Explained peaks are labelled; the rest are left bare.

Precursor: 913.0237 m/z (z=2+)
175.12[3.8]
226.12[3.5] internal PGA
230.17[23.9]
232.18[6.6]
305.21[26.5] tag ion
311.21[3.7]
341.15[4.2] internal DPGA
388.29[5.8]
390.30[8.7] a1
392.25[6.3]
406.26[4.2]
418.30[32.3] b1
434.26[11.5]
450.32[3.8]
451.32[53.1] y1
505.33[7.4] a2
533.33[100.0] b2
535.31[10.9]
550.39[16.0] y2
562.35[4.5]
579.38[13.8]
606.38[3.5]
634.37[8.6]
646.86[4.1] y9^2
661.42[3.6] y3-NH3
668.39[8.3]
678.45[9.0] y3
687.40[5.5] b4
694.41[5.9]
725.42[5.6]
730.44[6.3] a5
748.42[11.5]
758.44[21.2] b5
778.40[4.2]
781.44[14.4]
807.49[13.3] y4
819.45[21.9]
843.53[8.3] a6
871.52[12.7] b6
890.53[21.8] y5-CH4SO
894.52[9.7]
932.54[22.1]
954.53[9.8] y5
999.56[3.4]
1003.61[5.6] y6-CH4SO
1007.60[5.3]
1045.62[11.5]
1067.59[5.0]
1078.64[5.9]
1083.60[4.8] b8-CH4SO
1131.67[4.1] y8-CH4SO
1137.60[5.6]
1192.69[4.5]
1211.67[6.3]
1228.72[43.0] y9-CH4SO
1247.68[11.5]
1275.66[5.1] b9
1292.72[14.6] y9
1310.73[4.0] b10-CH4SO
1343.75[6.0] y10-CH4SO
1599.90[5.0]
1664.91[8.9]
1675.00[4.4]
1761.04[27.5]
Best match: [+304.2071]-LDPGAIM[+15.9949]EQVK[+304.2071]
Match confidence: 0.99
Mods: a TMTpro tag on the N-terminus, oxidation on M7 and a TMTpro tag on K11
Molecular formula: C68[13C]14H139N15[15N]4O24S
Calculated mass: 1824.0312 Da
Precursor error: +0.9 ppm
Matched intensity: 59%
Cleavages seen: 9 of 10
From protein: Mitochondrial import inner membrane translocase subunit Tim13 (Timm13, P62075)
Protein positions: 17-27

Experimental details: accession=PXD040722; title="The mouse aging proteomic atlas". Sampled organism(s): Mus musculus. Experimental condition: strain: C57BL/6J; genotype: wild type; mixed in run: ages 6, 15, 24 and 30 months. Proteins were proteolysed with trypsin. The mass spectrometer was Orbitrap Fusion Lumos.